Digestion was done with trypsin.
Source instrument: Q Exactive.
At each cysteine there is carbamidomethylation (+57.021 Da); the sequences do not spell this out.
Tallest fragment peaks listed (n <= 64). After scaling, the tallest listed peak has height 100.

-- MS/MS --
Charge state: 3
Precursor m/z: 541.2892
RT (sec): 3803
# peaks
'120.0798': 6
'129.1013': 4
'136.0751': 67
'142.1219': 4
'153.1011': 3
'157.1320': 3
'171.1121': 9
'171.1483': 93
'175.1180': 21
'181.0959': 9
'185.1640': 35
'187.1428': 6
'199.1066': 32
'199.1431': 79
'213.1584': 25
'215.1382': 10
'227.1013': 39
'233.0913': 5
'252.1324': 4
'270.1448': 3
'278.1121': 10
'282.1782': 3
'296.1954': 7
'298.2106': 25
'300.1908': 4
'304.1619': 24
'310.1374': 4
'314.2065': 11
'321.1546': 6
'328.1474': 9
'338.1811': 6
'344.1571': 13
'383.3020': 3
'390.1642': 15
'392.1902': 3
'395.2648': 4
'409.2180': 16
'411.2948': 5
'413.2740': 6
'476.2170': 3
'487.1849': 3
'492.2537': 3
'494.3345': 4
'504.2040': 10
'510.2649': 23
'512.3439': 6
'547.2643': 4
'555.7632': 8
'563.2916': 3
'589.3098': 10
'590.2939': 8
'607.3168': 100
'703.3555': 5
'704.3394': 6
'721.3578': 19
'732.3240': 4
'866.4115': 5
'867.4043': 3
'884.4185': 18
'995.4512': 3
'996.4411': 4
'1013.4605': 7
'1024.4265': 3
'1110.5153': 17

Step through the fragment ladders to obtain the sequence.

A neutral mass of 1620.846 Da follows from the precursor at m/z 541.2892 with charge 3+.

y series, read from the C-terminus, starting from water plus a proton (19.018):
y1 175.1180: +156.1002 = R
y2 338.1811: +163.0631 = Y
y3 409.2180: +71.0369 = A
y4 510.2649: +101.0469 = T
y5 607.3168: +97.0519 = P
y6 721.3578: +114.0410 = N
y7 884.4185: +163.0607 = Y
y8 1013.4605: +129.0420 = E
y9 1110.5153: +97.0548 = P
MH+ exceeds the last y ion by 511.34, corresponding to a gap, not read here

The b ladder begins at 1.007 (a proton) and is read from the N-terminus:
b2 199.1431: +198.1358 = possibly V + V
b3 298.2106: +99.0675 = V
b4 411.2948: +113.0842 = L/I
b5 512.3439: +101.0491 = T

That gives [198.1358 Da]VLTPEYNPTAYR; these steps do not settle the rest. Each L may be isoleucine.

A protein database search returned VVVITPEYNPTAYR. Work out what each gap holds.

VV weighs 198.137, for the gap of 198.1358.
Calculated mass 1620.851 Da; observed 1620.846 Da.

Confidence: confident, 99%
Fragment matches: y1 (175.1180), y2 (338.1811), y3 (409.2180), y4 (510.2649), y5 (607.3168), y5(2+) (304.1619), y6 (721.3578), y7 (884.4185), y8 (1013.4605), y9 (1110.5153), y9(2+) (555.7632), b2 (199.1431), b3 (298.2106), b4 (411.2948), b5 (512.3439), y2-NH3 (321.1546), y3-NH3 (392.1902), y4-H2O (492.2537), y5-H2O (589.3098), y5-NH3 (590.2939), y6-H2O (703.3555), y6-NH3 (704.3394), y7-H2O (866.4115), y8-H2O (995.4512), y8-NH3 (996.4411), b5-H2O (494.3345), a2 (171.1483), a4 (383.3020), int. TP-CO (171.1121), int. TP-H2O (181.0959), int. VI-CO (185.1640), int. IT-CO (187.1428), int. TP (199.1066), int. VI (213.1584), int. IT (215.1382), int. PE (227.1013), int. PTA-H2O (252.1324), int. PTA (270.1448), int. YN (278.1121), int. VIT-H2O (296.1954), int. TPE-H2O (310.1374), int. VIT (314.2065), int. TPE (328.1474), int. PEY (390.1642), int. VVIT (413.2740), int. PEYN (504.2040), imm. Y (136.0751)